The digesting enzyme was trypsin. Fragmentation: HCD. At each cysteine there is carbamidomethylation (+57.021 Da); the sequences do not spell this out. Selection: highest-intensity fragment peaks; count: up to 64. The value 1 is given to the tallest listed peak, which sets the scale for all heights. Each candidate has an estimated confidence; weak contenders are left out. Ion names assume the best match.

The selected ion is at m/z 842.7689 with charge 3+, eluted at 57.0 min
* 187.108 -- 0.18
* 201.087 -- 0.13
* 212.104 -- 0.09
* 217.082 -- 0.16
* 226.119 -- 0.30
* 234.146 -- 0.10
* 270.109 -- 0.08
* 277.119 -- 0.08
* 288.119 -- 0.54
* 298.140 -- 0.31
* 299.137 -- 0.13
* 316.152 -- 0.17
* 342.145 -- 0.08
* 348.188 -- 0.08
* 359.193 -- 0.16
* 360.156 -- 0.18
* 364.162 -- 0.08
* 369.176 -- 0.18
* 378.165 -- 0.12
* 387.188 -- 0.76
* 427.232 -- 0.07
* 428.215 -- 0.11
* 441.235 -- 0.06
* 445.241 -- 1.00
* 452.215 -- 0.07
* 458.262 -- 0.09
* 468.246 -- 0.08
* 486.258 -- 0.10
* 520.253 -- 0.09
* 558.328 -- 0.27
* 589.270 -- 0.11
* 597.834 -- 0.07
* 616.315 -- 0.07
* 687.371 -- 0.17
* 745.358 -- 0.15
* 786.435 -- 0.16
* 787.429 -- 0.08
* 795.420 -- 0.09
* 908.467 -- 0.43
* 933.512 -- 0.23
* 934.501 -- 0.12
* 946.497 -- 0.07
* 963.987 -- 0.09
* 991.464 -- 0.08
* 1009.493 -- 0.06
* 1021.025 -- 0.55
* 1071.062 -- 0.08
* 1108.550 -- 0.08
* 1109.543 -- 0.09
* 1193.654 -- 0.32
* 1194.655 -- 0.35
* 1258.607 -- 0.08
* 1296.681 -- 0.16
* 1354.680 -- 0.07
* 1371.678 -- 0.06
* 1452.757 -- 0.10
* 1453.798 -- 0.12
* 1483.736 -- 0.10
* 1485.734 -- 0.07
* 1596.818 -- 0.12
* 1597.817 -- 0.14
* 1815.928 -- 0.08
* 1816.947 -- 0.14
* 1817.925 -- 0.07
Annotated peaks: y(2) +SK = 234.146; y(3) +N = 348.188; y(4) +P = 445.241; y(5) +L = 558.328; y(6) +E = 687.371; y(7) +V = 786.435; y(8) +F = 933.512; y(11) +YTV = 1296.681; y(13) +GV = 1452.757; y(14)^2 +H = 795.420; y(16) +PE = 1815.928; y(16)^2 = 908.467; y(18)^2 +PQ = 1021.025; b(2) +VS = 187.108; b(3) +E = 316.152; b(4) +A = 387.188; b(5) +V = 486.258; y(4)-18 = 427.232; y(4)-17 = 428.215; y(17)-17^2 = 963.987; b(3)-18 = 298.140; b(4)-18 = 369.176; b(5)-18 = 468.246; a(4) = 359.193; a(5) = 458.262; EA internal = 201.087; PN internal = 212.104; SE internal = 217.082; PQ internal = 226.119; SEA-18 internal = 270.109; SEA internal = 288.119; PNS internal = 299.137; PEH internal = 364.162; PQPE internal = 452.215; PEHGV internal = 520.253; PQPEH internal = 589.270; y(16) iso1 = 1816.947
Putative peptide: VSEAVPQPEHGVYTVFVELPNSK
Est. probability: 99%
Calculated mass: 2525.2802 Da
Precursor mass error: +1.8 ppm
Bonds covered: 15 of 22
Precursor neutral mass: 2525.285 Da
Order not fixed by the main ion series: V1-S2, P6-Q7, P8-E9, G11-V12, Y13-V15, S22-K23